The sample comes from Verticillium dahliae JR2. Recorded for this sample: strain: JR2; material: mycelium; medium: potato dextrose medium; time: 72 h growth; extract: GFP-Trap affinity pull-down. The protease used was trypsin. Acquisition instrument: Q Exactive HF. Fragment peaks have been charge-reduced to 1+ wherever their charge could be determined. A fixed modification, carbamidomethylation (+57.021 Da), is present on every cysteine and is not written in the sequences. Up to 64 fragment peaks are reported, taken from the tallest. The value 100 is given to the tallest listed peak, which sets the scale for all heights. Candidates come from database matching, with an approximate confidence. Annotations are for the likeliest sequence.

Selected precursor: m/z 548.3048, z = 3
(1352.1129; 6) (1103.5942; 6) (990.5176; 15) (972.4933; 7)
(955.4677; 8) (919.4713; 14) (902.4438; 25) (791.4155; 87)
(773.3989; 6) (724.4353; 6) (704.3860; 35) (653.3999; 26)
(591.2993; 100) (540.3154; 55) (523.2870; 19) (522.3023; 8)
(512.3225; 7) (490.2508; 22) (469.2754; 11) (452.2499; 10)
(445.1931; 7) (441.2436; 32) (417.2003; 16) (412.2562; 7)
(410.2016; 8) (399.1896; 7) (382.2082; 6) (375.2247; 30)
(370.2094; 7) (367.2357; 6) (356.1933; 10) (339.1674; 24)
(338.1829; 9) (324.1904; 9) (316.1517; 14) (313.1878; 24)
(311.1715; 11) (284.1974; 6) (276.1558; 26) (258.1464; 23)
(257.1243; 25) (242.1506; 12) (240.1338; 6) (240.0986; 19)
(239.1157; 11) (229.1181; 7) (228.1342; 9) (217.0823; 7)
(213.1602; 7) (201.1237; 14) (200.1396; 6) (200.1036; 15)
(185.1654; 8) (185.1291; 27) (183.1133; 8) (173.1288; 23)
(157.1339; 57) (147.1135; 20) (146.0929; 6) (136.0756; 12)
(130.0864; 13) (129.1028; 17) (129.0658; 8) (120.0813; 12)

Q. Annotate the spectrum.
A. 147.1135 y1 +K | 276.1558 y2 +E | 375.2247 y3 +V | 490.2508 y4 +D | 591.2993 y5 +T | 704.3860 y6 +I | 791.4155 y7 +S | 919.4713 y8 +Q | 990.5176 y9 +A | 1103.5942 y10 +L | 185.1291 b2 +AL | 313.1878 b3 +Q | 441.2436 b4 +Q | 540.3154 b5 +V | 653.3999 b6 +L | 724.4353 b7 +A | 129.1028 y1-H2O | 130.0864 y1-NH3 | 258.1464 y2-H2O | 773.3989 y7-H2O | 902.4438 y8-NH3 | 972.4933 y9-H2O | 522.3023 b5-H2O | 523.2870 b5-NH3 | 157.1339 a2 | 512.3225 a5 | 173.1288 int SI-CO | 183.1133 int SI-H2O | 185.1654 int VL-CO | 200.1036 int AQ | 200.1396 int QV-CO | 201.1237 int SI | 213.1602 int VL | 217.0823 int TD | 228.1342 int QV | 229.1181 int VE | 242.1506 int LQ | 257.1243 int QQ | 284.1974 int VLA | 316.1517 int TDV | 356.1933 int QQV | 370.2094 int LQQ | 412.2562 int QVLA | 417.2003 int SITD | 445.1931 int TDVE | 469.2754 int LQQV

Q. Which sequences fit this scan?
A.
#1 ALQQVLAQSITDVEK (confidence 0.99)

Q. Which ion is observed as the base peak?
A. m/z 591.2993 is y5: the last 5 residues (TDVEK), charge 1+.

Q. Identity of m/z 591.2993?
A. You are looking at y5 at m/z 591.2993, which corresponds to the last 5 residues (TDVEK), charge 1+.